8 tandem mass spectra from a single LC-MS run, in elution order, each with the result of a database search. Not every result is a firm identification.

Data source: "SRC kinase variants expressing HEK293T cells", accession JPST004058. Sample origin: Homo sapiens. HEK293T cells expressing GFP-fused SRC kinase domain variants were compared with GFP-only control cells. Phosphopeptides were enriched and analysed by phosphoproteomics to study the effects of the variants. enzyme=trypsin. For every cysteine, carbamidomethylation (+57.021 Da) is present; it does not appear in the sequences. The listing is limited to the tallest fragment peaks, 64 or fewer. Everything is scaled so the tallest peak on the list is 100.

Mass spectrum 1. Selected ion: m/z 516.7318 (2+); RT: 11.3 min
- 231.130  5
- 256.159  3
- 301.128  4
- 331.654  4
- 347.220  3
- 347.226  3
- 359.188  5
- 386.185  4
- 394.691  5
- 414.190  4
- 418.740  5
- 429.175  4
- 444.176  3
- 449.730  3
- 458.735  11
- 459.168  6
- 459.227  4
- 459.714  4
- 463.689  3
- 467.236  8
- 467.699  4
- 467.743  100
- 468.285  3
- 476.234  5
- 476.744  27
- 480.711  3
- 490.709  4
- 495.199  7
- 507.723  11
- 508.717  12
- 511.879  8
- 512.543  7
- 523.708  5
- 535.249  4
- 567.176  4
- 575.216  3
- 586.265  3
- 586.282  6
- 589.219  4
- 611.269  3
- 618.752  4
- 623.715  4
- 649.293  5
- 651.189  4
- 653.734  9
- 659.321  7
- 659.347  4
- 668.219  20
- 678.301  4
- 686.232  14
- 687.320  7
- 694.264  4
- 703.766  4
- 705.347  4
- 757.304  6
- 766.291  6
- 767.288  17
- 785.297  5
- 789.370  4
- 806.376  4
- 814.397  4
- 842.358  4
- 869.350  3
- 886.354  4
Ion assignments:
y3 347.226
b6 686.232
b7 785.297
b8 886.354
y2-17 231.130
b4-98 414.190
b6-18 668.219
b7-98 687.320
b7-18 767.288
b8-98^2 394.691
a7 757.304
prec-98^2 467.743
prec-18^2 507.723
Hits:
- RGS(ph)MSSVTK, very likely
- RGSMS(ph)SVTK, long shot
The peaks do not settle the modification site.
Mods: phosphorylation on S3; Monoisotopic mass: 1031.4471 Da; Mass error: +1.9 ppm; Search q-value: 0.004; Protein: Semaphorin-6A (SEMA6A, Q9H2E6); Observed mass: 1031.449 Da; Order taken from the database: R1-S6

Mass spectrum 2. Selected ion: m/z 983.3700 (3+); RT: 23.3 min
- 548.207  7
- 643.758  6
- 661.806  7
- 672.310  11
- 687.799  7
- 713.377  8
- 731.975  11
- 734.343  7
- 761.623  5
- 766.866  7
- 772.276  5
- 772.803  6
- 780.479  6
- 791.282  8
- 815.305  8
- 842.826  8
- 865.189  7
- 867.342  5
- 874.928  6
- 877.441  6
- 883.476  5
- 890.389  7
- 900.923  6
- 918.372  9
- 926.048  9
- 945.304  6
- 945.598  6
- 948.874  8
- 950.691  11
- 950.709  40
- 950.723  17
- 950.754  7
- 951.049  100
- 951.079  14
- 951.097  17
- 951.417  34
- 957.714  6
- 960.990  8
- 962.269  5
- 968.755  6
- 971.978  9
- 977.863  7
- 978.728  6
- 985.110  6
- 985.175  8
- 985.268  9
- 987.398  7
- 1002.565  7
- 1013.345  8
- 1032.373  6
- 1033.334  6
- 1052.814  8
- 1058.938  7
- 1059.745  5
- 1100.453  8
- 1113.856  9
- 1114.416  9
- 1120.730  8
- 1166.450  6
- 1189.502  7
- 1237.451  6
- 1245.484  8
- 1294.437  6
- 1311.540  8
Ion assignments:
y8 883.476
y12^2 672.310
y16^2 948.874
y17^2 1032.373
b7 772.276
b17^2 1033.334
b8-18 867.342
b18-18^2 1052.814
prec-98^3 950.709
prec-98^3 isotope 951.049
Hits:
- DDSTHESLS(ph)QES(ph)ESEEDGIHVDSQK, long shot
- DDSTHESLSQES(ph)ES(ph)EEDGIHVDSQK, long shot
The peaks do not settle the modification site.
Observed mass: 2947.088 Da

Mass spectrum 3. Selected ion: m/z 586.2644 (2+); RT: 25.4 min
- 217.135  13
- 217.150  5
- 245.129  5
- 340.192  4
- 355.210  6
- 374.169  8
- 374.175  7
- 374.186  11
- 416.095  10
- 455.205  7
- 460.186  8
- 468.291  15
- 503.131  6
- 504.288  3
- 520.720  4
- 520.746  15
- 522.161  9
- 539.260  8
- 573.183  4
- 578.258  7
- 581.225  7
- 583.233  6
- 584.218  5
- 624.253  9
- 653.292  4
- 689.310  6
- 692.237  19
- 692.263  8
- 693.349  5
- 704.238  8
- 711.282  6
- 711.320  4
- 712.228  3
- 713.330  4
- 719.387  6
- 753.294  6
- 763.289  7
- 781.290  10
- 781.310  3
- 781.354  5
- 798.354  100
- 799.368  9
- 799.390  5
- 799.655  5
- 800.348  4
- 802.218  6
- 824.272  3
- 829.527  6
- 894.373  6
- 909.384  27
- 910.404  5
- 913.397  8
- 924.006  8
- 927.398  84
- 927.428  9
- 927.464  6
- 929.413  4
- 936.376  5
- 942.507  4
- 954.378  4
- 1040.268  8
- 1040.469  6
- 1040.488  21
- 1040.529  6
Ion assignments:
y3 355.210
y4 468.291
y5 711.320
y6 798.354
y7 927.398
y8 1040.488
y8^2 520.746
b2 245.129
b3 374.175
b5 704.238
b7 954.378
y7-18 909.384
y7-18^2 455.205
b7-18 936.376
a2 217.135
Hits:
- MLESY(ph)LHAK, near certain
Mods: phosphorylation on Y5; Monoisotopic mass: 1170.5144 Da; Mass error: -0.2 ppm; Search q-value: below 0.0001; Protein: Histone-arginine methyltransferase CARM1 (CARM1, Q86X55); Observed mass: 1170.514 Da; Order taken from the database: A8-K9

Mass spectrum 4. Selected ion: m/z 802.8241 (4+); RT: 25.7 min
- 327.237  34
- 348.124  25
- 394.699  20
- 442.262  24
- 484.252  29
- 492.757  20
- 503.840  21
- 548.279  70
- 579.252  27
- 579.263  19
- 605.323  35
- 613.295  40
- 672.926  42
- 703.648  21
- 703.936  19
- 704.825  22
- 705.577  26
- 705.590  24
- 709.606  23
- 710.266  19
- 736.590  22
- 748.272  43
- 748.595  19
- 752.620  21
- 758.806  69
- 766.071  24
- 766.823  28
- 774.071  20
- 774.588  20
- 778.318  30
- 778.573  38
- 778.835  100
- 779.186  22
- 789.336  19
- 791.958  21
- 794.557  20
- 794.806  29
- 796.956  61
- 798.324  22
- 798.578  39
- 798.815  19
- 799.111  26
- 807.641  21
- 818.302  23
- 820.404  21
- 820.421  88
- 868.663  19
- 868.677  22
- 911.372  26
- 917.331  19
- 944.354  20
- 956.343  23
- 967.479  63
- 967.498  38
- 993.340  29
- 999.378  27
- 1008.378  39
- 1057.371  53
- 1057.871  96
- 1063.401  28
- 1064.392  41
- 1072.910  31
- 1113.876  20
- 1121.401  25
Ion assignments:
y10^2 579.252
y13^2 758.806
y18^2 1057.371
y19^2 1121.401
y20^3 796.956
y22^3 868.663
b3 327.237
b4 442.262
b5 605.323
b7 820.421
b8 967.498
b8^2 484.252
b9^2 548.279
y18-98^2 1008.378
b12-98^2 704.825
prec-98^4 778.318
prec-18^4 798.324
prec-17^4 798.578
prec-98^4 isotope 778.573
y18^2 isotope 1057.871
Hits:
- KVVDYSQFQES(ph)DDADEDY(ph)GRDSGPPTK, likely
- KVVDYSQFQES(ph)DDADEDYGRDS(ph)GPPTK, long shot
The peaks do not settle the modification site.
Observed mass: 3207.267 Da

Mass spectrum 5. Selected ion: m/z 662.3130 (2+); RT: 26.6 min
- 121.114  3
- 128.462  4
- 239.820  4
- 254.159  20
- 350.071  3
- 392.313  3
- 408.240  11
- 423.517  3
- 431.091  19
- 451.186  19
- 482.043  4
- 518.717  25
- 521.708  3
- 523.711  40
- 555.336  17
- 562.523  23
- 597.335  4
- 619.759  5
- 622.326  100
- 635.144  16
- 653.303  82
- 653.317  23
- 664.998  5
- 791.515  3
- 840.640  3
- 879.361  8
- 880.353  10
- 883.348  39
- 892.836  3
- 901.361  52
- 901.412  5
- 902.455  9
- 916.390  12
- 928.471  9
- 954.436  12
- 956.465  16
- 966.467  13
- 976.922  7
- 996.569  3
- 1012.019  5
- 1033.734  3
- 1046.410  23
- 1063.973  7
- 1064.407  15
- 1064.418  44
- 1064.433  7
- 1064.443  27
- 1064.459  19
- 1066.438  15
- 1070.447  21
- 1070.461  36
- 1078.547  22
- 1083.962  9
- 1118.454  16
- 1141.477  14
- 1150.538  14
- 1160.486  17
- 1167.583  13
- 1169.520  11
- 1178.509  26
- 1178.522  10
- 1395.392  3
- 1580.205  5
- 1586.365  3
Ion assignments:
y6 916.390
y8 1070.461
b2 254.159
b4 408.240
b7 901.361
b7^2 451.186
b8 1064.418
b7-18 883.348
b8-18 1046.410
b8-18^2 523.711
b9-17 1160.486
prec-18^2 653.303
Hits:
- RPPGYY(ph)SYLK, toss-up
- RPPGY(ph)YSYLK, toss-up
The peaks do not settle the modification site.
Protein: Ubiquitin carboxyl-terminal hydrolase 10 (USP10, Q14694); Observed mass: 1322.611 Da

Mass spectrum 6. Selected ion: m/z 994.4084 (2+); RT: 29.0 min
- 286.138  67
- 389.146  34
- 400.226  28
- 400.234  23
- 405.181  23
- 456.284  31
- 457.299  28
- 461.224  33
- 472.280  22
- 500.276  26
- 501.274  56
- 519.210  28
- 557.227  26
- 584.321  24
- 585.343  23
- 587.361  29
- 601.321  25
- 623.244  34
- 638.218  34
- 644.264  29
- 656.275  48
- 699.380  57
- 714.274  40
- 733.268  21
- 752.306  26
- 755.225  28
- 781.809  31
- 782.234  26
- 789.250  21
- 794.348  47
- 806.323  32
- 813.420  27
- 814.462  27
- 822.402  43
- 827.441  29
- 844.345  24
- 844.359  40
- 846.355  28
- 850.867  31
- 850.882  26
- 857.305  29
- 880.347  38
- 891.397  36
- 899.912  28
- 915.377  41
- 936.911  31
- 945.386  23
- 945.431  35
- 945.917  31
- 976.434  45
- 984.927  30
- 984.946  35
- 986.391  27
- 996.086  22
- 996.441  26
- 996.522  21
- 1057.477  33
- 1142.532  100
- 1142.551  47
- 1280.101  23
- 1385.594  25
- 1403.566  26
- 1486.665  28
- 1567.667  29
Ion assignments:
y4 519.210
y5 656.275
b3 389.146
b7 806.323
y8-18^2 461.224
prec-98^2 945.431
Hits:
- VCEVCSAY(ph)LGLHDNDR, toss-up
- VCEVCS(ph)AYLGLHDNDR, toss-up
The peaks do not settle the modification site.
Observed mass: 1986.802 Da

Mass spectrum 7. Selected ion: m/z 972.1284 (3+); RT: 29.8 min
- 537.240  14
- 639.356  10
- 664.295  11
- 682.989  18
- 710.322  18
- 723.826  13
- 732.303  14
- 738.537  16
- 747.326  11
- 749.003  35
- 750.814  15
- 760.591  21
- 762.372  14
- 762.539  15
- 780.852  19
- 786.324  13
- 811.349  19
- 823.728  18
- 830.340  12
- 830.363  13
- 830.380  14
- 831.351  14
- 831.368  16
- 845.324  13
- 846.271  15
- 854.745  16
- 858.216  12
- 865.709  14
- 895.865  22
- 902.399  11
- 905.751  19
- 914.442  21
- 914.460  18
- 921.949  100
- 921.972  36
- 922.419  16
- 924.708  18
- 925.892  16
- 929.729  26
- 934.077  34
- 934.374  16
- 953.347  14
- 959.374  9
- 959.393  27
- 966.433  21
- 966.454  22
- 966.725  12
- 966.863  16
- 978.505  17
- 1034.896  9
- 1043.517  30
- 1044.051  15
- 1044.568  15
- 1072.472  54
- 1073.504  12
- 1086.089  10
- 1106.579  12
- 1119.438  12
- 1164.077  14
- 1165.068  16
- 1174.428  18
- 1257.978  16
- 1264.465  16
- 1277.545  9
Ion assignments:
y13^2 639.356
y17^2 921.949
y18^2 978.505
y21^2 1164.077
b7 830.340
b8 959.393
b9 1072.472
prec-17^3 966.454
Hits:
- EAEEEELEIPPQY(ph)QAGGSGIHRPVAK, toss-up
Observed mass: 2913.363 Da

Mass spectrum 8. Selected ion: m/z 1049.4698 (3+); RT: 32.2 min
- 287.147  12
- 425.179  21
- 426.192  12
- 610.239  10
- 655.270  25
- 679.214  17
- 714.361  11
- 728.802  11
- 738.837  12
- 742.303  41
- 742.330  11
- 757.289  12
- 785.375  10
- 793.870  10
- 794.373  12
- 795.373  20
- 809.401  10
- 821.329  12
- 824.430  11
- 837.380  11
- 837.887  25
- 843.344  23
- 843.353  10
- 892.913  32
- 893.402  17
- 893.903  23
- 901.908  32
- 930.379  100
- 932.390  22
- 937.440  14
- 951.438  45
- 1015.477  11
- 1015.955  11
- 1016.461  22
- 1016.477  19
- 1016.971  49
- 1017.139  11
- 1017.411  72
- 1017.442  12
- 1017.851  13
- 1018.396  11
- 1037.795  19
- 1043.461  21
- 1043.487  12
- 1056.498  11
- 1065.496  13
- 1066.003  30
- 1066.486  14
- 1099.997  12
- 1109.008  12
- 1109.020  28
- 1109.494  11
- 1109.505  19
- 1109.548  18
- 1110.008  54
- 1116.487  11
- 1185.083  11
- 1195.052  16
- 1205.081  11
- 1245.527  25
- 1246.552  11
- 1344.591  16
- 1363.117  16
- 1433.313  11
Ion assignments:
y3 425.179
y5 655.270
y6 742.303
y7 843.353
y8 930.379
y9 1017.411
y10 1116.487
y11 1245.527
y12 1344.591
b15^2 793.870
b16^2 837.380
b17^2 901.908
b18^2 951.438
b19^2 1015.955
b20^2 1065.496
b21^2 1109.008
b24^2 1246.552
y13-17^2 728.802
b7-18 824.430
b17-17^2 893.402
b20-18^2 1056.498
b21-18^2 1099.997
prec-18^3 1043.461
b15^2 isotope 794.373
b17-17^2 isotope 893.903
b19^2 isotope 1016.461
b19^2 2nd isotope 1016.971
b20^2 isotope 1066.003
b21^2 isotope 1109.505
Hits:
- ERTDVIQGDDVADATSEVEVSSTSETT(ph)PK, very likely
Mods: phosphorylation on T27; Monoisotopic mass: 3145.3824 Da; Mass error: +1.7 ppm; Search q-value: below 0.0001; Protein: E3 SUMO-protein ligase RanBP2 (RANBP2, P49792); Observed mass: 3145.388 Da; Order taken from the database: E1-T15, E25-T26, T27-K29